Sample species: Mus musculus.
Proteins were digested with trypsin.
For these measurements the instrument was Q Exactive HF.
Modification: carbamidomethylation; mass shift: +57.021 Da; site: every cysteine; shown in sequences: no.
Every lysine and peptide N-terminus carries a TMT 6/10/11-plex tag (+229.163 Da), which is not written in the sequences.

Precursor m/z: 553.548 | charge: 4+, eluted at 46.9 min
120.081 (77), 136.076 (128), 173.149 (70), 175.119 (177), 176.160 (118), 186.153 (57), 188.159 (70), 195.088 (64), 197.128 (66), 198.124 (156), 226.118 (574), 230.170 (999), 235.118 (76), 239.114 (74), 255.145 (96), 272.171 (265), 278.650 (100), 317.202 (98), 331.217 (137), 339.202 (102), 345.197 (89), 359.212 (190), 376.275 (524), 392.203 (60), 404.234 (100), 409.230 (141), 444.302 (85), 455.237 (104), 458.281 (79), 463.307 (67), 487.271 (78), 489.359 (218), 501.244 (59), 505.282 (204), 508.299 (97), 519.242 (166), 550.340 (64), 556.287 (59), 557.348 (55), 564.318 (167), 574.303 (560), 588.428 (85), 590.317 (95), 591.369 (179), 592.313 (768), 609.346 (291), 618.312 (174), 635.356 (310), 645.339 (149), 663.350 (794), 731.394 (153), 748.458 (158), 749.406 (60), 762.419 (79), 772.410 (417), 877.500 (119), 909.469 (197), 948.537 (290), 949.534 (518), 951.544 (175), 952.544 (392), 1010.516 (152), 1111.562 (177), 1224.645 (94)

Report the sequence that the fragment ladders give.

Since the precursor at m/z 553.548 has charge 4+, its neutral mass is 2210.163 Da.

From the C-terminus, the y series, with water plus one proton (19.018) as its origin:
y1 175.119: +156.101 = R
y2 272.171: +97.052 = P
y3 409.230: +137.059 = H
y4 508.299: +99.069 = V
y5 609.346: +101.047 = T
y6 772.410: +163.064 = Y
y7 909.469: +137.059 = H
y8 1010.516: +101.047 = T
y9 1111.562: +101.046 = T
y10 1224.645: +113.083 = L/I
Step from the last y ion to MH+: 986.53 = a gap of unknown composition

For the b series, read from the N-terminus and start from a proton (1.007):
b1 317.202: +316.195 = S with the terminal +229.16
b2 404.234: +87.032 = S
b3 505.282: +101.048 = T
b4 592.313: +87.031 = S
b5 663.350: +71.037 = A
b6 762.419: +99.069 = V

The complement of y 1224.645 lies 225.11 from b 762.419: a mass that would fit P + Q

Sequence with mass gaps: SSTSAV(225.11 Da)LTTHYTVHPR. Mass does not tell L from I, so L stands for either.

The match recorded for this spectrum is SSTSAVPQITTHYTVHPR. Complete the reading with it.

- PQ: calculated 225.111, observed 225.11
The peptide's calculated mass is 2210.165 Da.

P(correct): 99%
Peak identities: immonium Y 136.076; y1 175.119; int(VP) 197.128; int(PQ-28) 198.124; int(PQ) 226.118; cleaved tag 230.170; int(HP) 235.118; int(TH) 239.114; y2-17 255.145; y2 272.171; b1 317.202; int(PQI) 339.202; y3-17 392.203; b2 404.234; y3 409.230; y7^2 455.237; b3-18 487.271; int(HYTV) 501.244; b3 505.282; y4 508.299; y9^2 556.287; a4 564.318; b4-18 574.303; b4 592.313; y5 609.346; a5 635.356; b5-18 645.339; b5 663.350; b6 762.419; y6 772.410; y7 909.469; y8 1010.516; y9 1111.562; y10 1224.645